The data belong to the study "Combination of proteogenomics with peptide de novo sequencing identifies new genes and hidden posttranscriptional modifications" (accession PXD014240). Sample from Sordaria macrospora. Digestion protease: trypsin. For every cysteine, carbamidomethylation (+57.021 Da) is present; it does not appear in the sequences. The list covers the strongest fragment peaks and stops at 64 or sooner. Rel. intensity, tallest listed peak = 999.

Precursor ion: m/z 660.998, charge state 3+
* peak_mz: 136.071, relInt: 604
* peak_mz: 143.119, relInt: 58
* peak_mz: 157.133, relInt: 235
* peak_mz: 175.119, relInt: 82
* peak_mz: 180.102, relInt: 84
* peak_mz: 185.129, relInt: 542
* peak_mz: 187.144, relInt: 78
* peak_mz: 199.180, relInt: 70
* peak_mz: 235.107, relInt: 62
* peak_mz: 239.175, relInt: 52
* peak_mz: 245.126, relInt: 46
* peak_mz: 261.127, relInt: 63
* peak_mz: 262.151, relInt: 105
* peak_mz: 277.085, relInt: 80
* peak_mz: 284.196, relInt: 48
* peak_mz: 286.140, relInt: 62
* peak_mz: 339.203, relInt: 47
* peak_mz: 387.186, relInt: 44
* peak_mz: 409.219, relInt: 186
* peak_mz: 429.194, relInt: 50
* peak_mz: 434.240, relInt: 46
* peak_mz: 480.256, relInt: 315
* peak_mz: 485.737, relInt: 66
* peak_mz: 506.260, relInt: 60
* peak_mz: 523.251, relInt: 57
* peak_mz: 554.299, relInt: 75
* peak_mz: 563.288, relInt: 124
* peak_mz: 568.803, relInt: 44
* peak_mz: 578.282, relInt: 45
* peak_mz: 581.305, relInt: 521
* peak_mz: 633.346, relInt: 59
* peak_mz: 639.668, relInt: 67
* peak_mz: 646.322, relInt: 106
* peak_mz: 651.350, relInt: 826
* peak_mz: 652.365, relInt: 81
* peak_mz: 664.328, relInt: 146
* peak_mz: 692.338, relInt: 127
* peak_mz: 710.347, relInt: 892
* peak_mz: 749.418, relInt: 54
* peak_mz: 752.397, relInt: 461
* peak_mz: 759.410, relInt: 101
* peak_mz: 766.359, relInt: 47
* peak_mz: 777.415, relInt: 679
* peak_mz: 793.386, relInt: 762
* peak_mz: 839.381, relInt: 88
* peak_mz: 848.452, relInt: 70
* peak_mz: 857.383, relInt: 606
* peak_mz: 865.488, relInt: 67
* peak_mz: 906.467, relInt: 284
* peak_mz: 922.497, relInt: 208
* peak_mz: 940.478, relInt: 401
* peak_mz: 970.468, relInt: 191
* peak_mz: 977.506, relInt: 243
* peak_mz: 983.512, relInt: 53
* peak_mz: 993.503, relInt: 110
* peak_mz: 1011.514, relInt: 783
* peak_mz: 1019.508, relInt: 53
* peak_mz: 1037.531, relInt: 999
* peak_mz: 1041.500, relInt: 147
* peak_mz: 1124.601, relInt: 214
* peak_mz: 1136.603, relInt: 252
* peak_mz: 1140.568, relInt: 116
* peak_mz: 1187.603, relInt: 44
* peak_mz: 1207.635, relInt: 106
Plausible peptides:
* KAAYETLYALM(ox)ETAFSR, probability 99%
PTMs: oxidation on M11; Molecular formula: C89H137N21O28S; Theoretical neutral mass: 1979.9663 Da; Bonds covered: 13 of 16; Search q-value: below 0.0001; Protein match: TATA-binding protein interacting (TIP20) domain-containing protein (SMACR_07972, A0A8S8ZMD9); Location: 1187-1203; Protein's organism: Sordaria macrospora; Neutral mass: 1979.972 Da; Order not fixed by the main ion series: K1-Y4
Peak assignments: y1+ (175.119), internal AY (235.107), y2-NH3+ (245.126), internal LM(ox) (261.127), y2+ (262.151), internal M(ox)E (277.085), y3+ (409.219), y7++ (429.194), b4+ (434.240), y4+ (480.256), y8++ (485.737), b9++ (506.260), b5+ (563.288), y5+ (581.305), precursor-CH4SO+++ (639.668), b6-H2O+ (646.322), b6+ (664.328), y6-H2O+ (692.338), y6+ (710.347), a7+ (749.418), b7-H2O+ (759.410), b7+ (777.415), y7-CH4SO+ (793.386), y7+ (857.383), y8-CH4SO+ (906.467), b8+ (940.478), y8+ (970.468), y9-CH4SO+ (977.506), b9-H2O+ (993.503), b9+ (1011.514), y9+ (1041.500), b10+ (1124.601), y10-CH4SO+ (1140.568), b11-CH4SO+ (1207.635)
Further peaks fit a co-eluting peptide: IAVNGITPPFYK (2+, m/z 660.37): b2+ (185.129), b3+ (284.196), y4+ (554.299), y5+ (651.350), y6+ (752.397), y7+ (865.488)